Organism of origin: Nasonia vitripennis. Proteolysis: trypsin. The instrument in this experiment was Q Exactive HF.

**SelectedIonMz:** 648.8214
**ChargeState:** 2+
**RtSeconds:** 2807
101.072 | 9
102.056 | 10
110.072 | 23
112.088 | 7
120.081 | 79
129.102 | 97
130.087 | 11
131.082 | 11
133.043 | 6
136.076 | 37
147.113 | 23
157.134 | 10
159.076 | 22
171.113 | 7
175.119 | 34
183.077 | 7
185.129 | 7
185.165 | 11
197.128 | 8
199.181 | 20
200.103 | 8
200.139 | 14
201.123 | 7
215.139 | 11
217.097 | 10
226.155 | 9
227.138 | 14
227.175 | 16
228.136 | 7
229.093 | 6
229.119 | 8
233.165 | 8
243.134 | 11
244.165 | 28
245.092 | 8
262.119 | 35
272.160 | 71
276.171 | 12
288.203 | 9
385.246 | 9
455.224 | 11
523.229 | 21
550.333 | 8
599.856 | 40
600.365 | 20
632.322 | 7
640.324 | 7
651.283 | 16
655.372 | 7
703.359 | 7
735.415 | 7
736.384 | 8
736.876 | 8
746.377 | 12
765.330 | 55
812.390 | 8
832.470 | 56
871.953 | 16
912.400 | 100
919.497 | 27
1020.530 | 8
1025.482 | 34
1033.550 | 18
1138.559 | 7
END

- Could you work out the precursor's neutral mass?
  With 1.00728 as the proton mass, (m/z − 1.00728) × 2 = 1295.628 Da.

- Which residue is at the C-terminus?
  R, that is, arginine.

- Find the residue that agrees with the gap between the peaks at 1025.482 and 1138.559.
  Observed difference: 113.077. Matching residue: leucine or isoleucine (L/I). Residue mass: 113.084.

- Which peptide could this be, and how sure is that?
  1. SALLFNQSC[+57.0215]TR, 99%

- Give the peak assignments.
  Imm-Q at 101.07; Imm-R-NH3 at 112.09; Imm-F at 120.08; a2 at 131.08; Imm-C(cam) at 133.04; b2 at 159.08; y1 at 175.12; a3 at 244.17; b3 at 272.16; b4 at 385.25; y4 at 523.23; y5 at 651.28; y6 at 765.33; y7 at 912.40; y8 at 1025.48; y9 at 1138.56